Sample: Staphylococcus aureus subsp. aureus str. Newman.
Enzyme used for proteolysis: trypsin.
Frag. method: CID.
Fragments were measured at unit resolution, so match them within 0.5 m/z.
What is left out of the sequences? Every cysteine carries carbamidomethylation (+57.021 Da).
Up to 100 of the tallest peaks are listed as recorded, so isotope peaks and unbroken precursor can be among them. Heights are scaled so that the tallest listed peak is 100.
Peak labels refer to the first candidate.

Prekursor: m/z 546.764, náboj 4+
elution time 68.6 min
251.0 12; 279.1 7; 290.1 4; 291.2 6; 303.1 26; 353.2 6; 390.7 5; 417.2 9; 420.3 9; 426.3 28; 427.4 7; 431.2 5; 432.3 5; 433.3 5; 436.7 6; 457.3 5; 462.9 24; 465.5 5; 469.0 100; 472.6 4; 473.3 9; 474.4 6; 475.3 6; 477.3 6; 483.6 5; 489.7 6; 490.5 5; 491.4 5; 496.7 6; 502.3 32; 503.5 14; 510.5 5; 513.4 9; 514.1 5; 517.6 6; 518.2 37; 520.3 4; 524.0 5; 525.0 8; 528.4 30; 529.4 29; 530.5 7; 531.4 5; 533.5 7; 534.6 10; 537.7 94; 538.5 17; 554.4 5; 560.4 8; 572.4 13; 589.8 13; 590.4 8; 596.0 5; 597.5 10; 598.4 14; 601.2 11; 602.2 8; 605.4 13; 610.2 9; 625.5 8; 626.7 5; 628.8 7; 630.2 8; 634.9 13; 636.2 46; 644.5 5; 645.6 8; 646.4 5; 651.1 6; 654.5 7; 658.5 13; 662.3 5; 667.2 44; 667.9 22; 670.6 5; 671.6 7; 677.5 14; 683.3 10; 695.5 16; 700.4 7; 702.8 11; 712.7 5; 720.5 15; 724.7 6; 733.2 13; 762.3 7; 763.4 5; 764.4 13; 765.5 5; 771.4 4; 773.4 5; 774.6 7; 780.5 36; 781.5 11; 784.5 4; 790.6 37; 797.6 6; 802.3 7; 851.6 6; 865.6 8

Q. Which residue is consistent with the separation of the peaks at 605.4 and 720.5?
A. The gap equals 115.1 and corresponds to aspartate (D), which has a residue mass of 115.0.

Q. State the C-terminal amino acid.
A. Lysine, i.e. K.

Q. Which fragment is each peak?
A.
mz,ion
420.3,y4
426.3,y8++
469.0,y13+++
528.4,b4
560.4,b9++
589.8,y11++
605.4,y6
610.2,b10++
636.2,y17+++
658.5,b11-H2O++ or b17+++
667.2,b11++
720.5,y7
733.2,b12++
780.5,b6
781.5,b6 M+1
790.6,b13++
851.6,y8

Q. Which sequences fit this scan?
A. DYLK[Label:13C(6)15N(2)]DHPELVDMDGQHAGK[Label:13C(6)15N(2)]
Conf.: 0.99

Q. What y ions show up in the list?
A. y4, y6, y7, y8, y11, y13 and y17.

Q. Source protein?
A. tRNA (guanine-N(7)-)-methyltransferase (trmB, A6QHT1), residues 11 to 29.

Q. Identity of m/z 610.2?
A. m/z 610.2 is b10++: the first 10 residues (DYLKDHPELV), charge 2+.